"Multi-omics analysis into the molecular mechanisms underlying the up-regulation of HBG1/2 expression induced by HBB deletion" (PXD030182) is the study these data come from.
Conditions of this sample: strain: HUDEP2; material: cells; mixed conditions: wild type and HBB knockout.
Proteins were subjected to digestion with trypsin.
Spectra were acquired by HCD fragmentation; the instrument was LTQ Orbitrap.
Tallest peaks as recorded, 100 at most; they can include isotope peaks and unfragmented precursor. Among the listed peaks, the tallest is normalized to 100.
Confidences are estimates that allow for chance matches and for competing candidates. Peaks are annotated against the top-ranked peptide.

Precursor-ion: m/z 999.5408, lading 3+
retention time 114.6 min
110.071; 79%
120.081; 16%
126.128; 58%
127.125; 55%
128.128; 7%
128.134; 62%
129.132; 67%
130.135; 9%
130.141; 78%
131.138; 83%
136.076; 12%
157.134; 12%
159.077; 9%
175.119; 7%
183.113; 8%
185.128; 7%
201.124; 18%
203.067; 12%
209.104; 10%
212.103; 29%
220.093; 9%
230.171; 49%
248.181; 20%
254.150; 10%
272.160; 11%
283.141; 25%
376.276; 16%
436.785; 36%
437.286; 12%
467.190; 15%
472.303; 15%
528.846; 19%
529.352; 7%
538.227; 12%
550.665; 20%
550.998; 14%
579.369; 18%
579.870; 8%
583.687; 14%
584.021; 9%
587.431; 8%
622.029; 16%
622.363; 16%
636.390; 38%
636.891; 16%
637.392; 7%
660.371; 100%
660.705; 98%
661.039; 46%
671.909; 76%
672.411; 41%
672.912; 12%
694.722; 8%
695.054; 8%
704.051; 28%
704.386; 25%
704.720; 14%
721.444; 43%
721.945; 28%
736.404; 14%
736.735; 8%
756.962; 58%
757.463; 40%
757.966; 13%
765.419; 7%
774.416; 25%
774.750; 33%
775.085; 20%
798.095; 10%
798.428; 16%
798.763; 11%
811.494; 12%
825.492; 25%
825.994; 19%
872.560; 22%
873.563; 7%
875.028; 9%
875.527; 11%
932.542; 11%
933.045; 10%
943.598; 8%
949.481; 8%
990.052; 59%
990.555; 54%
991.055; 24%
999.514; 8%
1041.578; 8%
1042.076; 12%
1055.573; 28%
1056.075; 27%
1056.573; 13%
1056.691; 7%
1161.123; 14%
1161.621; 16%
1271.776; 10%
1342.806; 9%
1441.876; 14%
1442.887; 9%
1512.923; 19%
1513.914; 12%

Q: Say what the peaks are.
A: b1 +[TMT6plex]-K[TMT6plex] 587.43, b4 +VAD 872.56, b4++ 436.79, b5 +A 943.60, b5++ 472.30, b6 +L 1056.69, b6++ 528.85, b7++ +T 579.37, b8 +N 1271.78, b8++ 636.39, b9 +A 1342.81, b9++ 671.91, b10 +V 1441.88, b10++ 721.44, b11 +A 1512.92, b11++ 756.96, b12++ +H 825.49, b13++ +V 875.03, b14++ +D 932.54, b15++ +D 990.05, b16++ +M 1055.57, b18++ +PN 1161.12, y2-H2O 203.07, AL-CO internal 157.13, SA internal 159.08, LS-H2O internal 183.11, AL internal 185.13, LS internal 201.12, AH internal 209.10, PN internal 212.10, ALS-H2O internal 254.15, ALS internal 272.16, PNA internal 283.14, HVDD internal 467.19, Imm-H 110.07, cleaved tag 230.17, tag reporter 126.13, tag reporter 127.13, tag reporter 128.13, tag reporter 128.13, tag reporter 129.13, tag reporter 130.14, tag reporter 130.14, tag reporter 131.14, b4++ isotope 437.29, b6++ isotope 529.35, b7++ isotope 579.87, b8++ isotope 636.89, b8++ 2nd isotope 637.39, b9++ isotope 672.41, b9++ 2nd isotope 672.91, b10++ isotope 721.95, b11++ isotope 757.46, b11++ 2nd isotope 757.97, b12++ isotope 825.99, b4 isotope 873.56, b13++ isotope 875.53, b14++ isotope 933.05, b15++ isotope 990.56, b15++ 2nd isotope 991.06, b16++ isotope 1056.08, b16++ 2nd isotope 1056.57, b18++ isotope 1161.62, b10 isotope 1442.89, b11 isotope 1513.91

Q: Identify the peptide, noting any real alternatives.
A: [TMT6plex]-K[TMT6plex]VADALTNAVAHVDDMPNALSALSD [90%]

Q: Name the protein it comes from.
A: Hemoglobin subunit alpha (HBA1, P69905), residues 62 to 86.

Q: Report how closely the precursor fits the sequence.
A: The calculated m/z comes out at 999.5303, for an error of +10.5 ppm.